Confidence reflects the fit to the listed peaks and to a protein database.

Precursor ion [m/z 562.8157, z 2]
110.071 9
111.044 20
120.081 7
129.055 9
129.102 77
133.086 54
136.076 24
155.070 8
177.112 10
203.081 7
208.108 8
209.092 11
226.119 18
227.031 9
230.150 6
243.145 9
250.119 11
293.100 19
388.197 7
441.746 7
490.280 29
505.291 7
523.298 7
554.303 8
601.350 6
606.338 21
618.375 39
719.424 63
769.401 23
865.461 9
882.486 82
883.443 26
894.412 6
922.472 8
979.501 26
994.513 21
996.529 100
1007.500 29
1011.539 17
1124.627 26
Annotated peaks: y8 at 996.529, y7 at 882.486, y6 at 719.424, y5 at 618.375, y4 at 490.280, precursor at 1124.627, y8-NH3 at 979.501, immonium Y at 136.076, b2-NH3 at 226.119, y7-NH3 at 865.461, b2 at 243.145, precursor-NH3^2+ at 554.303, y7^2+ at 441.746, b3-H2O at 388.197, y5-NH3 at 601.350, TK internal at 230.150
Shortlist:
  KNYTKAMRL 99%
Monoisotopic mass: 1123.6172 Da | Intensity explained: 52%

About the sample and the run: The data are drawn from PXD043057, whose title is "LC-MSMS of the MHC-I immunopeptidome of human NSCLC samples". The sample was taken from Homo sapiens. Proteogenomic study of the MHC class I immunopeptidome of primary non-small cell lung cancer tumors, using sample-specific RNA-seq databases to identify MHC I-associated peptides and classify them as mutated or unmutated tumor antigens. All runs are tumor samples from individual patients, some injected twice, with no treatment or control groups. Sample details: material: lung tumor tissue; clinical group: non-small cell lung carcinoma; extract: MHC class I immunoprecipitation (W6/32), eluted peptides. Peptides analyzed as is, no protease digest. Measurements were performed with orbitrap as the instrument.